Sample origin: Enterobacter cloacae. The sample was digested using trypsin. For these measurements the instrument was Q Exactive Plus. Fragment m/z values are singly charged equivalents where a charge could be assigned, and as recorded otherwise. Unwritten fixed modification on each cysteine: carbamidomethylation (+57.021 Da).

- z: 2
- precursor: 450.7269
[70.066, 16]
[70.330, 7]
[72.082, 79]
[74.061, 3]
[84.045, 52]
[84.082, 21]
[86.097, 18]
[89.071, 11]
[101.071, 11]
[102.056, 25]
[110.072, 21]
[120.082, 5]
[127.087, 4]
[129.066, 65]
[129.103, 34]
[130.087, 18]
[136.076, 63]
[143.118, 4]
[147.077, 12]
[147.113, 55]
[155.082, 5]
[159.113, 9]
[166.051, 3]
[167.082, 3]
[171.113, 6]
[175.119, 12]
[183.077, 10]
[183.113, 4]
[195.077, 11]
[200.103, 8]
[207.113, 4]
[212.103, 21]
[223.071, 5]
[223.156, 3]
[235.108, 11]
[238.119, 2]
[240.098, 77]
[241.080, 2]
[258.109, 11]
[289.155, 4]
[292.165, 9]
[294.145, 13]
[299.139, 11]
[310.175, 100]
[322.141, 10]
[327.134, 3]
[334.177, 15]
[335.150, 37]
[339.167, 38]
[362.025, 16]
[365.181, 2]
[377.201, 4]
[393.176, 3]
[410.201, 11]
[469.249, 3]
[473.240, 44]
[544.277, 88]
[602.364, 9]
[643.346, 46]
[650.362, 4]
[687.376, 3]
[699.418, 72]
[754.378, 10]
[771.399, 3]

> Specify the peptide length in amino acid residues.
The peptide has 7 residues.

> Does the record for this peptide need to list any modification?
The answer is no.

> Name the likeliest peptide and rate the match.
1) EQVAYYK | almost certain

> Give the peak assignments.
72.082 is imm(V) | 84.045 is imm(E-H2O) | 84.082 is imm(K-NH3) | 101.071 is imm(Q) | 102.056 is a1 | 129.103 is y1-H2O | 130.087 is y1-NH3 | 136.076 is imm(Y) | 143.118 is int VA-CO | 147.113 is y1 | 171.113 is int VA | 207.113 is int AY-CO | 235.108 is int AY | 240.098 is b2-H2O | 241.080 is b2-NH3 | 258.109 is b2 | 292.165 is y2-H2O | 299.139 is int YY-CO | 310.175 is y2 | 327.134 is int YY | 334.177 is int VAY | 339.167 is b3-H2O | 410.201 is b4-H2O | 473.240 is y3 | 544.277 is y4 | 643.346 is y5 | 754.378 is y6-NH3 | 771.399 is y6

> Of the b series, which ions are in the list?
b2.

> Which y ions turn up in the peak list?
y1, y2, y3, y4, y5 and y6.

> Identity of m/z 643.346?
Identity of m/z 643.346: y5 - the last 5 residues (VAYYK), charge 1+.